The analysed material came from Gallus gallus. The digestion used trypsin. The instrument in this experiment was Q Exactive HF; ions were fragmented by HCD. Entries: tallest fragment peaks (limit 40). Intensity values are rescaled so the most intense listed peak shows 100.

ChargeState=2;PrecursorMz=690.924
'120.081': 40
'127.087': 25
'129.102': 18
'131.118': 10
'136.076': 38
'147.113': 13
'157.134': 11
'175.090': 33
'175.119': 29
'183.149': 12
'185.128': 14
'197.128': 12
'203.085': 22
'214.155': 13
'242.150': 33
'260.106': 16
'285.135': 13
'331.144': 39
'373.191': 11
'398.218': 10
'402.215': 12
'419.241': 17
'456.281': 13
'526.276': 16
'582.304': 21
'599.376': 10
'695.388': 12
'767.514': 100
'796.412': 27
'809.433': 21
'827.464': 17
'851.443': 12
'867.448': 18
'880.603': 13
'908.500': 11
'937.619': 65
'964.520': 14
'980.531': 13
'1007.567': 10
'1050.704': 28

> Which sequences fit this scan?
AMQLGLPILGVLR - 0.99

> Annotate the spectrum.
175.119 [y(1)]; 767.514 [y(7)]; 880.603 [y(8)]; 937.619 [y(9)]; 1050.704 [y(10)]; 203.085 [b(2)]; 331.144 [b(3)]; 175.090 [a(2)]; 373.191 [int. MQL]
Likely co-fragmented peptide: FHIQPIDLVVVNLYPFR (3+), giving 285.135 [b(2)]; 398.218 [b(3)]; 419.241 [y(3)]; 526.276 [b(4)]; 582.304 [y(4)]; 695.388 [y(5)]; 809.433 [y(6)]; 851.443 [b(7)]; 908.500 [y(7)]; 964.520 [b(8)]; 1007.567 [y(8)]